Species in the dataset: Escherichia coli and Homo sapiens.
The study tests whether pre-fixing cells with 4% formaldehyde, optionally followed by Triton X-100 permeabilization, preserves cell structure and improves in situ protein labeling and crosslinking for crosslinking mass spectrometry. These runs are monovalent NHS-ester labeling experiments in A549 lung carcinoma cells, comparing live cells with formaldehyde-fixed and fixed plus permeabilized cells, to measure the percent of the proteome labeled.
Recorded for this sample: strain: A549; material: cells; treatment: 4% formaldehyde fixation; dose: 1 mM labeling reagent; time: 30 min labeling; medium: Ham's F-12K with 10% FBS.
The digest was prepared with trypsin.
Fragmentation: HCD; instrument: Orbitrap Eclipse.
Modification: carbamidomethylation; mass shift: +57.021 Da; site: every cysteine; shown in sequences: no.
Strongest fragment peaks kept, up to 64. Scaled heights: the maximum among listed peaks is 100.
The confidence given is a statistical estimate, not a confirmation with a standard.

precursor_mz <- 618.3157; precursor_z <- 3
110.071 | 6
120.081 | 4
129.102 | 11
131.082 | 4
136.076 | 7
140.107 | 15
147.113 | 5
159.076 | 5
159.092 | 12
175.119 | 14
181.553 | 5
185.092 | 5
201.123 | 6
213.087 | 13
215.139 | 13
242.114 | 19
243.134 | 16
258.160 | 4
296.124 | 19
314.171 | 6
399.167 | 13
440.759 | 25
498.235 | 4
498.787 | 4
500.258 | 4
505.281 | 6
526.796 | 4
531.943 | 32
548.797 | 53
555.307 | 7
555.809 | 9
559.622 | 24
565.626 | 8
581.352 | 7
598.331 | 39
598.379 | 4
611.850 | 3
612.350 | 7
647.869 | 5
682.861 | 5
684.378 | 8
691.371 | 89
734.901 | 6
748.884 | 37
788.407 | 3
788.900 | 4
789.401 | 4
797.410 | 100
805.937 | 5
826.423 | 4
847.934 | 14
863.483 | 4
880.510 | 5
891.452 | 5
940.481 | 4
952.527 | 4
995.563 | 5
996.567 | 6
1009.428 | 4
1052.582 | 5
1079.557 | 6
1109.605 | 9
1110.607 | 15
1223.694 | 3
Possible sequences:
- ASTPDWVSEGPQPGLRR (confidence 0.99)
Cleavages seen: 11 of 16; Species: Homo sapiens; Neutral mass: 1851.925 Da
Ion assignments:
a2: 131.08
b2: 159.08
imm. W: 159.09
y1: 175.12
int(PD-CO): 185.09
int(PD): 213.09
b3-H2O: 242.11
int(PDW): 399.17
y8²⁺: 440.76
int(PDWV): 498.24
y9²⁺: 505.28
y14³⁺: 531.94
y10²⁺: 548.80
y15³⁺: 565.63
y5-NH3: 581.35
y11²⁺: 598.33
y5: 598.38
y12-NH3²⁺: 682.86
y12²⁺: 691.37
y13²⁺: 748.88
y14-H2O²⁺: 788.41
y14-NH3²⁺: 788.90
y14-NH3²⁺ M+1: 789.40
y14²⁺: 797.41
y15²⁺: 847.93
y8-NH3: 863.48
y8: 880.51
y16²⁺: 891.45
y10-NH3: 1079.56